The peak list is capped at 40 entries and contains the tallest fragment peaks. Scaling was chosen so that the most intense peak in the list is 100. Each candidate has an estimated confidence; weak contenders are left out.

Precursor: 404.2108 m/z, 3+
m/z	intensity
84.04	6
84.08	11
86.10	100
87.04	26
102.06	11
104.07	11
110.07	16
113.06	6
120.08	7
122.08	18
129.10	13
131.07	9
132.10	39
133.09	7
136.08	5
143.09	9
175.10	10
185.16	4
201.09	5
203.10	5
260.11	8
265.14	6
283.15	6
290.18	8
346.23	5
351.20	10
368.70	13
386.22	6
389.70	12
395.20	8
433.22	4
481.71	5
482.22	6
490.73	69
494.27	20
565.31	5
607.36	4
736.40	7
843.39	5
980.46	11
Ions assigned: 132.10 y1, 389.70 b6^2+, 433.22 b7^2+, 980.46 b8, 490.73 b8^2+, 203.10 b3-H2O^2+, 482.22 b8-NH3^2+, 84.04 imm. E-H2O, 86.10 imm. L/I, 102.06 imm. E, 110.07 imm. H
Assignment: HERNLQSDVL [90%]
Modified residues: none
Theoretical neutral mass: 1209.6102 Da
Bond coverage: 4 of 9
Measured neutral mass: 1209.611 Da
Order taken from the database: H1-Q6

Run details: Taxon: Homo sapiens. Sample details: strain: HMy2.C1R transfected with HLA-B*40:02; material: B lymphoblastoid cells; extract: HLA class I-bound peptides (W6/32 immunoaffinity, acid elution). These peptides were analyzed without prior protease digestion. Fragmentation: HCD; instrument: Q Exactive.